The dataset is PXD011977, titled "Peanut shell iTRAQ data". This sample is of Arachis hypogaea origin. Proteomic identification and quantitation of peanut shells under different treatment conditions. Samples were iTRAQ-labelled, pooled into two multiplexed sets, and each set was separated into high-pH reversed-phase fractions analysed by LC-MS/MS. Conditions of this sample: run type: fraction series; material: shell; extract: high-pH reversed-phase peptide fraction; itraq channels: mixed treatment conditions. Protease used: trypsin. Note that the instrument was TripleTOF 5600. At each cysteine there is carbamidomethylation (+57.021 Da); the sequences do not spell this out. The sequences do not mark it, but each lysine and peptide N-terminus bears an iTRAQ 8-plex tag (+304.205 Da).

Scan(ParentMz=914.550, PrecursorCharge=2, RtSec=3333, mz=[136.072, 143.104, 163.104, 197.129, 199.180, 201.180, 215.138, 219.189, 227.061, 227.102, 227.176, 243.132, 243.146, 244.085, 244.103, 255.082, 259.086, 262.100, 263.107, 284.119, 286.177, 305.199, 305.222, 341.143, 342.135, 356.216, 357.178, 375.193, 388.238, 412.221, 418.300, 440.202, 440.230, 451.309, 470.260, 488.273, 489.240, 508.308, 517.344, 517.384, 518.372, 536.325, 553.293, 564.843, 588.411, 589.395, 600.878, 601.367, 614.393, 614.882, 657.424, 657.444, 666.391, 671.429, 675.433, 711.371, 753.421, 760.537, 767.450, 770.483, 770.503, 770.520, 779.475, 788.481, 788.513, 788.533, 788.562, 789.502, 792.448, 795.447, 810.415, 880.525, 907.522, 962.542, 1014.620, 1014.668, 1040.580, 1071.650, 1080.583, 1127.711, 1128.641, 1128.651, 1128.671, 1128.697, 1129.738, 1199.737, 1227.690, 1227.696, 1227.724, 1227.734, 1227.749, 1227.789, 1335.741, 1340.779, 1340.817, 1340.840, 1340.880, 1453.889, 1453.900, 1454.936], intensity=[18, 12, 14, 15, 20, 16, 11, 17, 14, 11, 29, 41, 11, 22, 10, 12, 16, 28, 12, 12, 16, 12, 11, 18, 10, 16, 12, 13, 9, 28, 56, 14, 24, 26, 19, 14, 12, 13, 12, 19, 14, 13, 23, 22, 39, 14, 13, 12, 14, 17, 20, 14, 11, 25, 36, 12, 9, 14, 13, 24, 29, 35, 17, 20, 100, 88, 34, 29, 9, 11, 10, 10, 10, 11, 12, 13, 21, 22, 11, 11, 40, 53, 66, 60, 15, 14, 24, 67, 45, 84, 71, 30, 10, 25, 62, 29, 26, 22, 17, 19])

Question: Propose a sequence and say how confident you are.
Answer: LVASLPEGGVLLLEN
Confidence in the match: 99%

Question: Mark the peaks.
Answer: 788.513 = b5 | 1340.817 = b11 | 418.300 = b1 | 1128.651 = b9 | 1227.724 = b10 | 588.411 = b3 | 675.433 = b4 | 770.503 = b5-18 | 262.100 = y2 | 1071.650 = b8 | 1453.889 = b12 | 1040.580 = y10 | 657.424 = b4-18 | 470.260 = y4-18 | 488.273 = y4 | 1199.737 = a10 | 375.193 = y3 | 357.178 = y3-18 | 1014.620 = b7 | 601.367 = y5